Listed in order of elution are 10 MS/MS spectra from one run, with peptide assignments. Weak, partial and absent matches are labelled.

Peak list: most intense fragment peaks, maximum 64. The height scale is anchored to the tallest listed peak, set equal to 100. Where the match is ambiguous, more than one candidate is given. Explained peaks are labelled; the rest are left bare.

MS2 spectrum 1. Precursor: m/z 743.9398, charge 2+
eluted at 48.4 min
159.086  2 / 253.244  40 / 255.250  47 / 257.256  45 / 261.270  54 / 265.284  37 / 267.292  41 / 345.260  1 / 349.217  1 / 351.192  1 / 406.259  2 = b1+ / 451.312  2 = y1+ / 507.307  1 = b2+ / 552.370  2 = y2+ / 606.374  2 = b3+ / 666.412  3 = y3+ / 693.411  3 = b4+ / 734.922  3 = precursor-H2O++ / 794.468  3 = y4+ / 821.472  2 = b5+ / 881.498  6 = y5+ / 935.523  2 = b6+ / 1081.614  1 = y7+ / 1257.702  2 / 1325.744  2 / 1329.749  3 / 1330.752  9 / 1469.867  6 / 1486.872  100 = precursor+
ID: [+304.2071]-TTVSQNTK[+304.2071]
Reliability: 90%
Modifications: a TMTpro tag on the N-terminus and a TMTpro tag on K8; Bond coverage: 7 of 7

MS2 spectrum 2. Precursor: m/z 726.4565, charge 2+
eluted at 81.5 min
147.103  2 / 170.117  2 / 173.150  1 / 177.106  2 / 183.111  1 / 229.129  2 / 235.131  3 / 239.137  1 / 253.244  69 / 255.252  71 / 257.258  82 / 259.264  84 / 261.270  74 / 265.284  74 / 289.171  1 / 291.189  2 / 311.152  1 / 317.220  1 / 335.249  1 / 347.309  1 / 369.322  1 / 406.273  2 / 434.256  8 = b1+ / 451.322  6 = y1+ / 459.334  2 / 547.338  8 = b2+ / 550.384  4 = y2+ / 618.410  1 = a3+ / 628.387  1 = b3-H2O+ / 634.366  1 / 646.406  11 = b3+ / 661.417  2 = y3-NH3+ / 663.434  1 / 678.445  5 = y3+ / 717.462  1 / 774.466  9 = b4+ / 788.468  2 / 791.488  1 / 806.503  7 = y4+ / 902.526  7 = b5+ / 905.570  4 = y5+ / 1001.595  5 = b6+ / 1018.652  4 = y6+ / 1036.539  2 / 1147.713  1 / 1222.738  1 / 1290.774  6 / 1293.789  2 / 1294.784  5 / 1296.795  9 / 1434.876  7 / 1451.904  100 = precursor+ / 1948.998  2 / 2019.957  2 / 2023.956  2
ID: [+304.2071]-EIVQQVK[+304.2071]
Reliability: 90%
Modifications: a TMTpro tag on the N-terminus and a TMTpro tag on K7; Bond coverage: 6 of 6

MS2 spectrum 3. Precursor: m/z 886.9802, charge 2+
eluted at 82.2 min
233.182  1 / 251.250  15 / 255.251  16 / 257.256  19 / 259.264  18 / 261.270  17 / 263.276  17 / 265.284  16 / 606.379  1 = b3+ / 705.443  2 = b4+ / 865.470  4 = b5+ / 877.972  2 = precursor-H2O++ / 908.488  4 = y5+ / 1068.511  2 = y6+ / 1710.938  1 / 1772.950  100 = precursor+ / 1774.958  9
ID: [+304.2071]-STLVC[+57.0215]PEC[+57.0215]AK[+304.2071]
Reliability: 90%
Modifications: a TMTpro tag on the N-terminus, carbamidomethylation on C5, carbamidomethylation on C8 and a TMTpro tag on K10; Bond coverage: 3 of 9

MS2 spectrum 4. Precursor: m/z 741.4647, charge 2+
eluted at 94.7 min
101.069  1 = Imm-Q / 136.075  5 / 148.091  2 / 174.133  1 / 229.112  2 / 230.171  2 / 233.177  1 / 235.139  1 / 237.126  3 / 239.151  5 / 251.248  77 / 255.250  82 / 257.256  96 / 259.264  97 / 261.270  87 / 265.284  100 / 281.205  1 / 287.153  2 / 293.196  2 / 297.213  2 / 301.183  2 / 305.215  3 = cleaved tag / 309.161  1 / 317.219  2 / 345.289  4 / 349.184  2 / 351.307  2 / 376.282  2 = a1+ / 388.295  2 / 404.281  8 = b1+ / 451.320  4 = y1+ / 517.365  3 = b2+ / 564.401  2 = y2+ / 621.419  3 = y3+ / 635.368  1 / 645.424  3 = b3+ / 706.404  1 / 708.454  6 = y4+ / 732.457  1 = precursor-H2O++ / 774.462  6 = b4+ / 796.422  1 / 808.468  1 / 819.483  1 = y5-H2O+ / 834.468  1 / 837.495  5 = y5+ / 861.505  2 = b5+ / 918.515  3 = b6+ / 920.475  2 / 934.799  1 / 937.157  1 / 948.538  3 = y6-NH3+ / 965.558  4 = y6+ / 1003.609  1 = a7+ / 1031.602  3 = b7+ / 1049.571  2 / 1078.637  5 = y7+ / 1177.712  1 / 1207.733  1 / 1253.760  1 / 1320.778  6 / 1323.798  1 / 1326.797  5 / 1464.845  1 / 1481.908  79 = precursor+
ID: [+304.2071]-VLQESGLK[+304.2071]
Reliability: 90%
Modifications: a TMTpro tag on the N-terminus and a TMTpro tag on K8; Bond coverage: 7 of 7

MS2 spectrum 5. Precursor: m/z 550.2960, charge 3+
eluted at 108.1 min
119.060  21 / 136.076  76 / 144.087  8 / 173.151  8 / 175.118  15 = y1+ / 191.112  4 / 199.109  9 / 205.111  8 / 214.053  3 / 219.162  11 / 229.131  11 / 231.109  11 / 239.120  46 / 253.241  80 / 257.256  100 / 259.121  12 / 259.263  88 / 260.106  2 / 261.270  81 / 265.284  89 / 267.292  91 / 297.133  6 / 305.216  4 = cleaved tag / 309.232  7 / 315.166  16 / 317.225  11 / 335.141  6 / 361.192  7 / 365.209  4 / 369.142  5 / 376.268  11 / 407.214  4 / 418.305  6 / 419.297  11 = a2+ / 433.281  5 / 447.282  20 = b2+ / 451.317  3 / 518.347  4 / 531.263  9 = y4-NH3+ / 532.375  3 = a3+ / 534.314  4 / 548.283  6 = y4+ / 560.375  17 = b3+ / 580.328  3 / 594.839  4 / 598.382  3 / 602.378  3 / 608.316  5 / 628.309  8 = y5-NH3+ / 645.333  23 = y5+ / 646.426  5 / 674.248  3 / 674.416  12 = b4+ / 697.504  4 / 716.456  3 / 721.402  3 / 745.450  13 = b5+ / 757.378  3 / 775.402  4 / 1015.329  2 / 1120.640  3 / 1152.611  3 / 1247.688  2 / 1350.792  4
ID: [+304.2071]-AALNAMQPPEFR
Reliability: 90%
Modifications: a TMTpro tag on the N-terminus; Bond coverage: 7 of 11

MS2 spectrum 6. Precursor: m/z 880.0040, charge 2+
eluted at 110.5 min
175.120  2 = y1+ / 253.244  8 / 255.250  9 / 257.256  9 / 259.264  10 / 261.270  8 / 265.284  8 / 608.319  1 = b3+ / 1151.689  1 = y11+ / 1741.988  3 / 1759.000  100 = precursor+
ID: [+304.2071]-SESPGGNQALLLLR
Reliability: 60%
Runners-up: anything else (40%)

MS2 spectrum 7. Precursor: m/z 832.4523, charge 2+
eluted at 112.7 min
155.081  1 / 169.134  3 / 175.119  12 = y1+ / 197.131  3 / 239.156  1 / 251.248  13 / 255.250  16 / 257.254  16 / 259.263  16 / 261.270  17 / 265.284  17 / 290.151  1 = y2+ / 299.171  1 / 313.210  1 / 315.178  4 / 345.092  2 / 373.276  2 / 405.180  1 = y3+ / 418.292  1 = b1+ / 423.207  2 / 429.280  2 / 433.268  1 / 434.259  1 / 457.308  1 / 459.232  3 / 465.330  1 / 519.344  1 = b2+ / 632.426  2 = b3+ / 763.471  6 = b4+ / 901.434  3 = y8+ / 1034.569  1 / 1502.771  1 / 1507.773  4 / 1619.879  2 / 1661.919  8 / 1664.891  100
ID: [+304.2071]-LTLMPVQTADDR
Reliability: 90%
Modifications: a TMTpro tag on the N-terminus; Bond coverage: 7 of 11

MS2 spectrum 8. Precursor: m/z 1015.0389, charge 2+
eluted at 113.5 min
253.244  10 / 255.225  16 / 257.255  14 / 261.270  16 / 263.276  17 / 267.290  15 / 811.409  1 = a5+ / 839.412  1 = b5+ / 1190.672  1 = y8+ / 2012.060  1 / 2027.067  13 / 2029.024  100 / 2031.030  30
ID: [+304.2071]-C[+57.0215]GPGYPTPLEAMK[+304.2071]
Reliability: 60%
Runners-up: anything else (40%)

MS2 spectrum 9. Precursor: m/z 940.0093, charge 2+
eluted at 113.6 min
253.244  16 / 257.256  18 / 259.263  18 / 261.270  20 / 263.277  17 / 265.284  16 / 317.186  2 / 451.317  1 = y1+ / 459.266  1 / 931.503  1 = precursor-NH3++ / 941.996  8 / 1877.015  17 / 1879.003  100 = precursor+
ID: [+304.2071]-DC[+57.0215]SETLATFVK[+304.2071]
Reliability: 60%
Runners-up: anything else (40%)

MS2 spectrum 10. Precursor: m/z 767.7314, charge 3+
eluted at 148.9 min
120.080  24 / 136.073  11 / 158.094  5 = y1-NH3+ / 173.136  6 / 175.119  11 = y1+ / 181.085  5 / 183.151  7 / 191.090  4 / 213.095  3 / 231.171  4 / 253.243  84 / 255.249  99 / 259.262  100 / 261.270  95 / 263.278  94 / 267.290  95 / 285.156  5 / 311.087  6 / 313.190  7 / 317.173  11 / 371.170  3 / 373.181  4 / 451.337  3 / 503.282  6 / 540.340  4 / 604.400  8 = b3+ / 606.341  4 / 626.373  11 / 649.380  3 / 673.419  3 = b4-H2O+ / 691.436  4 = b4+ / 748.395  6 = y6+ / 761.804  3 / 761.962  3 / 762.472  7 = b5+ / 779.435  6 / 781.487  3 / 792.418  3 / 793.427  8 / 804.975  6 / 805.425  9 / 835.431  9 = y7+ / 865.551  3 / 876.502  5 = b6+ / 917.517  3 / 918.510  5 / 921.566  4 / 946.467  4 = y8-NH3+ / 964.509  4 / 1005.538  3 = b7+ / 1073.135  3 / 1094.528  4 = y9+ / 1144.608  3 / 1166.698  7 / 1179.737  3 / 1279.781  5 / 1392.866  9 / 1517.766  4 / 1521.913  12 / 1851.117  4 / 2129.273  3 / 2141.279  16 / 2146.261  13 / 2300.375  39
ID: [+304.2071]-SVLSANETTMQSMESLLR
Reliability: 90%
Modifications: a TMTpro tag on the N-terminus; Bond coverage: 9 of 17

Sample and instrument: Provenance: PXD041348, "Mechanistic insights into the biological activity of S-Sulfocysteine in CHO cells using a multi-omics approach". Sample organism: Cricetulus griseus. The sample: run type: fraction series; strain: CHO-K1 GS; material: cells; extract: tryptic peptides, high pH reversed-phase fraction; fraction: fraction 3. Digestion was done with trypsin. Instrument = timsTOF Pro.